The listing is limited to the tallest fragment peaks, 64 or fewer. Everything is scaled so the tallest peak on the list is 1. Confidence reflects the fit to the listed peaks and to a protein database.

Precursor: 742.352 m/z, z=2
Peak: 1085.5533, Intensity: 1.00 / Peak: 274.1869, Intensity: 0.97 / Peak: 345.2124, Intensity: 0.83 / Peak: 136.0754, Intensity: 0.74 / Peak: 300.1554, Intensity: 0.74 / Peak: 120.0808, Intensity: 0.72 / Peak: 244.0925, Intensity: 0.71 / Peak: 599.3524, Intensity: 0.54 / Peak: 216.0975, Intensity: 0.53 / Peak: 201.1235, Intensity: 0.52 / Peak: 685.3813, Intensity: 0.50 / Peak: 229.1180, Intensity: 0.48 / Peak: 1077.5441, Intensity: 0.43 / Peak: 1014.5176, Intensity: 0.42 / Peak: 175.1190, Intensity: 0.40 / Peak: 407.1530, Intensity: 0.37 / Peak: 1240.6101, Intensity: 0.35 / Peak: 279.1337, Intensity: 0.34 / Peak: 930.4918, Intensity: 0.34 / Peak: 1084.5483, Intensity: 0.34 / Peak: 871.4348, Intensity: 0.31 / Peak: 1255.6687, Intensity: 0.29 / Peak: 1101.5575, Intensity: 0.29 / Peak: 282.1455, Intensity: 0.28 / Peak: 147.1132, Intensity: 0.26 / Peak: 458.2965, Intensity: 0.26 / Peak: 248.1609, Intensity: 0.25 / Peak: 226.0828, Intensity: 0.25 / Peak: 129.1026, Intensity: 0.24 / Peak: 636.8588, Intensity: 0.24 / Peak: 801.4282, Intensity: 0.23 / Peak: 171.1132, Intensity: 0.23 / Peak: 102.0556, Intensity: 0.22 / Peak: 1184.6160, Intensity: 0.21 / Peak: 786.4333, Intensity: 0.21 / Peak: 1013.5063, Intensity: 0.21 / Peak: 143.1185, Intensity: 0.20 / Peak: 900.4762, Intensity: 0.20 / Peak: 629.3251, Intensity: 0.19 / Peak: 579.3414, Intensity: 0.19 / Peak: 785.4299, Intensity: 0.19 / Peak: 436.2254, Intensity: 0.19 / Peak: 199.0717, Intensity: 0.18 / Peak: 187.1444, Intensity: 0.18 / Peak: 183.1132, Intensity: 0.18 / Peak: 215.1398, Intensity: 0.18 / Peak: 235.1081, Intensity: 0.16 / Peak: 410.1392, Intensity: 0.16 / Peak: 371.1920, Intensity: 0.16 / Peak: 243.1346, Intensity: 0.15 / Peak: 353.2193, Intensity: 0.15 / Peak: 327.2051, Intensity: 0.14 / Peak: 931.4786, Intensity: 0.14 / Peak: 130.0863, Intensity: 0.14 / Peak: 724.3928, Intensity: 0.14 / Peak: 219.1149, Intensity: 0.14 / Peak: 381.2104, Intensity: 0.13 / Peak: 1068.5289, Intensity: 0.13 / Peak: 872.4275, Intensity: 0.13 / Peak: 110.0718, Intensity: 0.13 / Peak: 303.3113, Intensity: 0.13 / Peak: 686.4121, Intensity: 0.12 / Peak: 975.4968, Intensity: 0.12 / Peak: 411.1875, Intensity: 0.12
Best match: NEYFEDLDLPTK (99%)
PTMs: none
Bond coverage: 9 of 11
Ions assigned: y3 (345.2124); immonium Y (136.0754); immonium F (120.0808); b2 (244.0925); a2 (216.0975); y9 (1077.5441); b3 (407.1530); y10 (1240.6101); y8 (930.4918); y1 (147.1132); y4 (458.2965); y2 (248.1609); b2-18 (226.0828); y1-18 (129.1026); y7 (801.4282); immonium E (102.0556); y3-18 (327.2051); y1-17 (130.0863); y6 (686.4121)

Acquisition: Protein cleavage by trypsin. The data were collected using HCD fragmentation.